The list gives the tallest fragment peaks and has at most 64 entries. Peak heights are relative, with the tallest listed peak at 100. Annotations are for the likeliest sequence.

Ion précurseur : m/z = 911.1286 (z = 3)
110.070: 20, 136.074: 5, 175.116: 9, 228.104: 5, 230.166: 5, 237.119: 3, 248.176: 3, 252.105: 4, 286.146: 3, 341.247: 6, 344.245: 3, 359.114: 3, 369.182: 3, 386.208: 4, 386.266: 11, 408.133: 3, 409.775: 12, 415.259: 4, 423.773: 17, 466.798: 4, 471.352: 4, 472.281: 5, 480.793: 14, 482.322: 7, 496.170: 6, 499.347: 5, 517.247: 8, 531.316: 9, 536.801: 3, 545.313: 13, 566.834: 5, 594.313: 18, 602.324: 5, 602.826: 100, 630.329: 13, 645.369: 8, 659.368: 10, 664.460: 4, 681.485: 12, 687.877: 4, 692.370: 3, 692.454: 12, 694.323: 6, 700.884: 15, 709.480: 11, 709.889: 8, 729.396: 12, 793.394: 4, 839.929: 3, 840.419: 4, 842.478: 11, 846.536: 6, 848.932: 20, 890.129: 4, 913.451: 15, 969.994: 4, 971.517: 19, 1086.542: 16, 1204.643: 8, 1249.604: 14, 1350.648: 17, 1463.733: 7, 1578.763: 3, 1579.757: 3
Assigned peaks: y1 +R (175.116) | y5 (694.323) | y6 +V (793.394) | b1 +(tmt)-R (386.266) | b2 +I (499.347) | b4 +PI (709.480) | b5 +H (846.536) | b5(2+) (423.773) | b6(2+) +N (480.793) | b7(2+) +E (545.313) | b8 +D (1204.643) | b8(2+) (602.826) | b9(2+) +I (659.368) | b10(2+) +T (709.889) | b12(2+) +YD (848.932) | b13(2+) +E (913.451) | b14(2+) +L (969.994) | y2-NH3 (286.146) | y3-CH4SO (386.208) | y4-CH4SO (517.247) | y5-CH4SO (630.329) | y6-CH4SO (729.396) | y7-CH4SO (842.478) | y8-CH4SO (971.517) | y9-CH4SO (1086.542) | y10-CH4SO (1249.604) | y11-CH4SO (1350.648) | y12-CH4SO (1463.733) | y13-CH4SO (1578.763) | b2-NH3 (482.322) | b4-NH3 (692.454) | b5-NH3(2+) (415.259) | b6-NH3(2+) (472.281) | b7-NH3(2+) (536.801) | b8-NH3(2+) (594.313) | b10-H2O(2+) (700.884) | b12-H2O(2+) (839.929) | b12-NH3(2+) (840.419) | a2 (471.352) | a4 (681.485) | int HN (252.105) | int NED (359.114) | int YDE (408.133) | int HNED (496.170) | H immonium (110.070) | Y immonium (136.074) | tag ion (230.166) | y13-CH4SO isotope (1579.757)
Top hit: (tmt)-RIPIHNEDITYDELVLMM(ox)QR, toss-up, 55%; (tmt)-RIPIHNEDITYDELVLM(ox)MQR, toss-up, 40%
Organism: Mus musculus

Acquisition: The sample derives from Mus musculus. Sample conditions: run type: fraction series; material: striatum; mixed conditions: vehicle + L-dopa and sitagliptin + L-dopa; fraction: fraction 03. The proteins were cleaved with trypsin. Setup: Orbitrap Exploris 240, HCD.